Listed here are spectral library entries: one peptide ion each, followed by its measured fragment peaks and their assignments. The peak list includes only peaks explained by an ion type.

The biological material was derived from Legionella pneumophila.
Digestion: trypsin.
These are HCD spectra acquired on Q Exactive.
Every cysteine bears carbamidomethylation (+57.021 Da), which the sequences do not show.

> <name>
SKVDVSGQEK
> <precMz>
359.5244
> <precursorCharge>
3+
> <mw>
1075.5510
{101.072, 18} [imm(Q)]
{102.056, 12} [imm(E)]
{129.103, 80} [y1-H2O]
{130.087, 20} [y1-NH3]
{145.061, 11} [internal SG]
{147.113, 35} [y1]
{186.088, 20} [internal GQ]
{187.108, 9} [internal VS]
{198.124, 8} [b2-H2O]
{199.108, 8} [b2-NH3]
{215.103, 15} [internal VD]
{215.619, 12} [b4++]
{216.135, 31} [b2]
{240.098, 8} [internal QE-H2O]
{258.109, 10} [internal QE]
{258.145, 31} [y2-H2O]
{273.120, 10} [internal SGQ]
{274.638, 10} [y5++]
{276.156, 26} [y2]
{297.192, 14} [b3-H2O]
{315.203, 10} [b3]
{343.198, 8} [internal KVD]
{386.204, 9} [y3-H2O]
{387.188, 15} [y3-NH3]
{404.214, 9} [y3]
{412.220, 7} [b4-H2O]
{430.230, 100} [b4]
{442.267, 6} [internal KVDV]
{444.210, 9} [y4-NH3]
{461.236, 83} [y4]
{501.304, 7} [a5]
{529.299, 28} [b5]
{530.258, 7} [y5-H2O]
{548.268, 98} [y5]
Certainty: 0.99

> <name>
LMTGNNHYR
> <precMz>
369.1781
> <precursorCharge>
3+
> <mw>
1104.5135
{104.053, 51} [imm(M)]
{110.072, 25} [imm(H)]
{131.082, 14} [internal TG-CO]
{136.076, 10} [imm(Y)]
{158.092, 5} [y1-NH3]
{159.076, 20} [internal TG]
{172.072, 8} [internal GN]
{175.119, 54} [y1]
{205.100, 21} [internal MT-CO]
{217.137, 100} [a2]
{233.095, 11} [internal MT]
{238.124, 6} [y3++]
{245.132, 12} [b2]
{273.119, 6} [internal TGN]
{286.632, 5} [y4-NH3++]
{295.145, 7} [y4++]
{338.182, 56} [y2]
{343.654, 7} [y5-NH3++]
{352.167, 14} [y5++]
{372.164, 17} [y6-NH3++]
{380.678, 39} [y6++]
{422.197, 11} [y7-H2O++]
{422.687, 19} [y7-NH3++]
{431.201, 74} [y7++]
{475.241, 32} [y3]
{487.717, 11} [y8-H2O++]
{496.722, 10} [y8++]
{572.257, 11} [y4-NH3]
{589.284, 38} [y4]
{686.300, 6} [y5-NH3]
{703.327, 27} [y5]
{743.322, 18} [y6-NH3]
{760.348, 74} [y6]
{844.372, 5} [y7-NH3]
{861.396, 39} [y7]
Certainty: 0.99

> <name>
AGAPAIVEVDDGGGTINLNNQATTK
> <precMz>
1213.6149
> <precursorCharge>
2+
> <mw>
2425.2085
{141.102, 11} [internal AP-CO]
{147.113, 10} [y1]
{169.097, 56} [internal AP]
{240.134, 10} [internal APA]
{248.160, 19} [y2]
{282.181, 71} [internal PAI]
{297.155, 29} [b4]
{340.198, 20} [a5]
{349.208, 36} [y3]
{353.218, 11} [internal APAI]
{368.193, 100} [b5]
{381.249, 39} [internal PAIV]
{420.245, 34} [y4]
{453.282, 54} [a6]
{481.277, 96} [b6]
{510.292, 38} [internal PAIVE]
{548.304, 18} [y5]
{552.350, 25} [a7]
{580.345, 52} [b7]
{609.361, 19} [internal PAIVEV]
{662.347, 32} [y6]
{681.393, 11} [a8]
{709.388, 37} [b8]
{776.390, 53} [y7]
{808.456, 22} [b9]
{889.474, 26} [y8]
{986.489, 9} [y9-NH3]
{1003.516, 65} [y9]
{1114.063, 10} [y22++]
{1116.600, 19} [y10]
{1217.649, 12} [y11]
{1274.670, 18} [y12]
{1331.692, 14} [y13]
{1388.713, 40} [y14]
{1503.739, 23} [y15]
{1601.747, 8} [y16-NH3]
{1618.767, 47} [y16]
{1717.834, 26} [y17]
{1828.868, 8} [y18-H2O]
{1846.877, 31} [y18]
{1945.945, 21} [y19]
Certainty: 0.99